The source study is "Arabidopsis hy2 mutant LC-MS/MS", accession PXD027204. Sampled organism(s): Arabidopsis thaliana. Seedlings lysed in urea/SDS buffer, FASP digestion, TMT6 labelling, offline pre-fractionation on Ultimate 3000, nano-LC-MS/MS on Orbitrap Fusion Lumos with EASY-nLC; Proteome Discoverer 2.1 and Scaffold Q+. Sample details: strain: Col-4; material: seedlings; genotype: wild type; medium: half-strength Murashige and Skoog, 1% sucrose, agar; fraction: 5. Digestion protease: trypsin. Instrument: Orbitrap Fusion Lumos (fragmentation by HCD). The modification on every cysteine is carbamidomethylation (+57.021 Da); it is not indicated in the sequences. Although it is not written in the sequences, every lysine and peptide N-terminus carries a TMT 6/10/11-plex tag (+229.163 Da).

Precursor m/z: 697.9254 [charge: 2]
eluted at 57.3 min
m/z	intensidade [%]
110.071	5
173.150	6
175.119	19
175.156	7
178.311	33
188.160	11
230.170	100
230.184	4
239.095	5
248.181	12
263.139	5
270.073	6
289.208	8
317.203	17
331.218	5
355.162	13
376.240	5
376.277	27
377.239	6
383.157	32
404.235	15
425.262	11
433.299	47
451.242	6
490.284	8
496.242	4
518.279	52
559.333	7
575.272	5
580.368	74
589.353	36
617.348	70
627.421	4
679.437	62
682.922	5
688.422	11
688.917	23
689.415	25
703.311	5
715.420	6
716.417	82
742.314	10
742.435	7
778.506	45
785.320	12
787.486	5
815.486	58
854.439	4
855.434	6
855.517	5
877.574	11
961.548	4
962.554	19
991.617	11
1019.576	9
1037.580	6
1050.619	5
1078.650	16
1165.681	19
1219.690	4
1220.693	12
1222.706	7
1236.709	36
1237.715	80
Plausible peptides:
#1 SSNVVVFGK, probability 99%
Elemental formula: C58[13C]8H109N13[15N]2O17; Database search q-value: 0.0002; Measured neutral mass: 1393.836 Da
Identified fragments: cleaved tag at 230.170, a1 at 289.208, b1 at 317.203, a2 at 376.240, y1 at 376.277, b2 at 404.235, y2 at 433.299, a3 at 490.284, b3 at 518.279, y3 at 580.368, a4 at 589.353, b4 at 617.348, y4 at 679.437, a5 at 688.422, p-H2O++ at 688.917, p-NH3++ at 689.415, b5 at 716.417, y5 at 778.506, a6 at 787.486, b6 at 815.486, y6 at 877.574, b7 at 962.554, y7 at 991.617, b8 at 1019.576, y8 at 1078.650